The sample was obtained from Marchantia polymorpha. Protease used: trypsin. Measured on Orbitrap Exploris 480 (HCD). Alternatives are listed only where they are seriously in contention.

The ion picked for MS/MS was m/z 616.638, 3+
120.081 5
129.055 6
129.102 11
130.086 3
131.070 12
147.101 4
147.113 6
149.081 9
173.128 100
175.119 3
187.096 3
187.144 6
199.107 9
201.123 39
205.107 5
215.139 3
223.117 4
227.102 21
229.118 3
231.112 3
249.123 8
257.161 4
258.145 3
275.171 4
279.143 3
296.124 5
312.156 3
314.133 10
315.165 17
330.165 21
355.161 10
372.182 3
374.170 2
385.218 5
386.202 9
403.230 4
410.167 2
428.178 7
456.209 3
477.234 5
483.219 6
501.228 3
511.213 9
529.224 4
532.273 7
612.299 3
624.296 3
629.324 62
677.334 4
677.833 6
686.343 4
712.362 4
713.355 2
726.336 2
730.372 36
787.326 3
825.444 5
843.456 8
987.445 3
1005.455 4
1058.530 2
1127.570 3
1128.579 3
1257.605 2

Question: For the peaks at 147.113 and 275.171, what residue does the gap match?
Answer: The residue matching the gap of 128.058 is glutamine (Q), residue mass 128.059.

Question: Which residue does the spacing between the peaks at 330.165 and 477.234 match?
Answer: Peak-to-peak difference 147.069; matches phenylalanine (F), residue mass 147.068.

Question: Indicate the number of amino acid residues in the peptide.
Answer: Number of residues: 16.

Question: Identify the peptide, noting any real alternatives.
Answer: TVEFPESNTLTPEQQK
Posterior probability: 99%

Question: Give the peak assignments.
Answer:
120.081 → F immonium
129.102 → y1-H2O
130.086 → y1-NH3
147.113 → y1
173.128 → a2
187.144 → TL-CO internal
199.107 → TP internal
201.123 → b2
215.139 → TL internal
227.102 → PE internal
229.118 → VE internal
257.161 → y2-H2O
258.145 → y2-NH3
275.171 → y2
296.124 → PES-H2O internal
312.156 → b3-H2O
314.133 → PES internal
315.165 → y5 2+
330.165 → b3
355.161 → PEQ internal
374.170 → EFP internal
385.218 → y3-H2O
386.202 → y3-NH3
403.230 → y3
428.178 → PESN internal
456.209 → TPEQ internal
477.234 → b4
483.219 → PEQQ internal
529.224 → PESNT internal
532.273 → y4
612.299 → y5-NH3
629.324 → y5
677.334 → y12-H2O 2+
677.833 → y12-NH3 2+
686.343 → y12 2+
712.362 → y6-H2O
730.372 → y6
825.444 → y7-H2O
843.456 → y7
987.445 → b9-H2O
1005.455 → b9
1127.570 → y10-H2O
1128.579 → y10-H2O M+1
1257.605 → y11-NH3

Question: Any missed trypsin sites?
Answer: None present.

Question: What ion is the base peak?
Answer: It is a2 at m/z 173.128: the first 2 residues (TV), charge 1+, minus CO.

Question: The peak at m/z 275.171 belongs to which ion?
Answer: m/z: 275.171 | Ion: y2 | Description: the last 2 residues (QK), charge 1+

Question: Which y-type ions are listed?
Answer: y1, y2, y3, y4, y5, y6, y7 and y12.